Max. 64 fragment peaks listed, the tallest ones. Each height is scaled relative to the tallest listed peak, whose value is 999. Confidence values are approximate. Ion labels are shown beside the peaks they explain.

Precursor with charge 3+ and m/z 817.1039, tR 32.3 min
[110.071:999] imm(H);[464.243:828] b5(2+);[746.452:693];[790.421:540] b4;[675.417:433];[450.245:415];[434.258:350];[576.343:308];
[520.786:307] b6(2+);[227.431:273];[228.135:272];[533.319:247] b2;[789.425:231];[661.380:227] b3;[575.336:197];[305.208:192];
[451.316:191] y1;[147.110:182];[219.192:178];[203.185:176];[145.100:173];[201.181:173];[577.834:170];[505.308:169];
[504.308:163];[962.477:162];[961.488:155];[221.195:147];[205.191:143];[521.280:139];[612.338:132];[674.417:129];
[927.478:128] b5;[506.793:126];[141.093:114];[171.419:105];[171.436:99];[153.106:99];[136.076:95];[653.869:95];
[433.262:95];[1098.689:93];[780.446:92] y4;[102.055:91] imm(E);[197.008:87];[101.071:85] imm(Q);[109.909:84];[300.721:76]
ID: (itraq8)-EVQEHLLSTEQASNQK(itraq8) (0.99)
Calculated mass: 2448.3070 Da
Mass error: -7.0 ppm
Source protein: Multimerin-1 (MMRN1, A0A452FPQ0)
Protein positions: 503-518
Organism: Capra hircus
Neutral mass: 2448.290 Da

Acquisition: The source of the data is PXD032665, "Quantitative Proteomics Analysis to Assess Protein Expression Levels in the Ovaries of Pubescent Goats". Sample species: Capra hircus. The study compares ovarian protein abundance between prepubertal and pubertal goats of an indigenous breed to find proteins linked to puberty onset. Left ovaries from three prepubertal and three pubertal goats were labelled with iTRAQ, pooled and analysed together by LC-MS/MS. Sample conditions: strain: Anhui white goat; material: ovary; itraq mix: prepubertal and pubertal ovaries. Enzyme: trypsin. Spectra from Q Exactive HF.